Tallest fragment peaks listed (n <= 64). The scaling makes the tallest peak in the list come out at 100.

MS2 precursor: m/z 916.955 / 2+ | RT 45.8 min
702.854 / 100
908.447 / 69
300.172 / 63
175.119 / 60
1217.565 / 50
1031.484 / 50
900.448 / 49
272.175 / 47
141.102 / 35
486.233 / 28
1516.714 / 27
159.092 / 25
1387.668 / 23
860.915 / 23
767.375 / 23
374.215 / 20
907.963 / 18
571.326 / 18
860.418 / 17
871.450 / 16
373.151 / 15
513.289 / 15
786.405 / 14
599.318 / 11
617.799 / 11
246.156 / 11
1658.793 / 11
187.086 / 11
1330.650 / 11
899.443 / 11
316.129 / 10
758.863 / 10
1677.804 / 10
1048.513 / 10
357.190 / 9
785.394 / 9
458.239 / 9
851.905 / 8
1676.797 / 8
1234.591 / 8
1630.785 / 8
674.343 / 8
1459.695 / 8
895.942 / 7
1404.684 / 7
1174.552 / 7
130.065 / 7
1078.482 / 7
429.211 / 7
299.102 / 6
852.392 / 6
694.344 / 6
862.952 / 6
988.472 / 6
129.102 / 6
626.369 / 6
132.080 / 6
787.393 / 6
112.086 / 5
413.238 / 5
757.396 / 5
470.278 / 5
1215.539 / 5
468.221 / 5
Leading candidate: LWEGLWMNC(+57.02)IRQAR
Confidence: 99%
Modifications: carbamidomethylation on C9; Theoretical neutral mass: 1831.8974 Da; Bond coverage: 9 of 13; Precursor neutral mass: 1831.895 Da
Fragment assignments: 112.086 -> Imm-R-NH3, 159.092 -> Imm-W, 175.119 -> y1, 246.156 -> y2, 272.175 -> a2, 300.172 -> b2, 316.129 -> internal WE, 357.190 -> y3-NH3, 373.151 -> internal WEG, 374.215 -> y3, 429.211 -> b3, 458.239 -> a4, 468.221 -> b4-H2O, 486.233 -> b4, 513.289 -> y4-NH3, 571.326 -> a5, 599.318 -> b5, 617.799 -> y9(2+), 626.369 -> y5-NH3, 674.343 -> y10(2+), 694.344 -> y11-NH3(2+), 702.854 -> y11(2+), 758.863 -> y12-NH3(2+), 767.375 -> y12(2+), 785.394 -> b6, 786.405 -> y6-NH3, 851.905 -> y13-NH3(2+), 860.418 -> y13(2+), 860.915 -> y13(2+) isotope, 900.448 -> y7-NH3, 908.447 -> parent-NH3(2+), 1031.484 -> y8-NH3, 1048.513 -> y8, 1217.565 -> y9-NH3, 1234.591 -> y9, 1330.650 -> y10-NH3, 1387.668 -> y11-NH3, 1404.684 -> y11, 1459.695 -> b11, 1516.714 -> y12-NH3, 1658.793 -> b13

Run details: For these spectra the fragmentation method was HCD. The peptides are synthetic standards.